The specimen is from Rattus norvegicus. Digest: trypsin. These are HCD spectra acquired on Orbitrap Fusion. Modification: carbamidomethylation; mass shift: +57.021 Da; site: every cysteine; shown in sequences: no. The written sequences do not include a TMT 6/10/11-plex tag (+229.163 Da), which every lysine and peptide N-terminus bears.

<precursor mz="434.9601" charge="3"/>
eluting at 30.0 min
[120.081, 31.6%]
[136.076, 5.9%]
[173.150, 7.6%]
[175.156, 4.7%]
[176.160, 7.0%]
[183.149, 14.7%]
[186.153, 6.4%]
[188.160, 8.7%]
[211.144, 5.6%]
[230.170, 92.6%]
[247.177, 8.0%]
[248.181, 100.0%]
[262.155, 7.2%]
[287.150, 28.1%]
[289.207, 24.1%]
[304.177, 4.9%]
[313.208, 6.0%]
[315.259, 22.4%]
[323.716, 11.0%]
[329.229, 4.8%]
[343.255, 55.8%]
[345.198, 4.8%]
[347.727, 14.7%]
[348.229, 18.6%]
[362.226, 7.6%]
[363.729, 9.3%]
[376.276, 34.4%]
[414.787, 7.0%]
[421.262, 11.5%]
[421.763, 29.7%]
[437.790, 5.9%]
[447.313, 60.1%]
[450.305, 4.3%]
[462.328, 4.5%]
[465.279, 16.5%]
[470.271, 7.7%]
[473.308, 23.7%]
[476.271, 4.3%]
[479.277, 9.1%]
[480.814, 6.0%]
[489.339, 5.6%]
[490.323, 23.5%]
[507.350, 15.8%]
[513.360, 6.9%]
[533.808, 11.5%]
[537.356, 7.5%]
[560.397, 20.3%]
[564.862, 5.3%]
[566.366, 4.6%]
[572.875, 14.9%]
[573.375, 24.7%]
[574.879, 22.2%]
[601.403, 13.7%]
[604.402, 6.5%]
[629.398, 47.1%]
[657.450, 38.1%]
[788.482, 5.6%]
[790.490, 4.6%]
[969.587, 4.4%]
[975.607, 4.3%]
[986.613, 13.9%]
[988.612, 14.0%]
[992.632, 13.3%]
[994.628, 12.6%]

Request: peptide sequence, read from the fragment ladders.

Converting the precursor at m/z 434.9601 (3+) to neutral mass gives 1301.858 Da.

y series read C-terminus first; origin at water plus a proton (19.018):
y1 376.276: +357.258 = K(+229.16)
y2 447.313: +71.037 = A
y3 560.397: +113.084 = L/I
y4 657.450: +97.053 = P
From: last y ion; to: whole peptide (MH+); difference: 645.42 = unidentified residues

The b ions, taken from the N-terminus, build up from a proton (1.007):
b1 343.255: +342.248 = L/I with the terminal +229.16
b2 490.323: +147.068 = F

Joining the ladders at b 490.323 and y 657.450: 156.10 = R

We match the spectrum to IFRPLAK, calculated mass 1301.859 Da. Caveat: nothing in these steps tells L from I.

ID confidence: secure
Fragment matches:
y1: 376.28
y2: 447.31
y3: 560.40
y4: 657.45
y4++: 329.23
y6++: 480.81
b1: 343.26
b2: 490.32
b3++: 323.72
b3-NH3: 629.40
b4-NH3++: 363.73
a1: 315.26
a2: 462.33
imm F: 120.08
intact tag: 230.17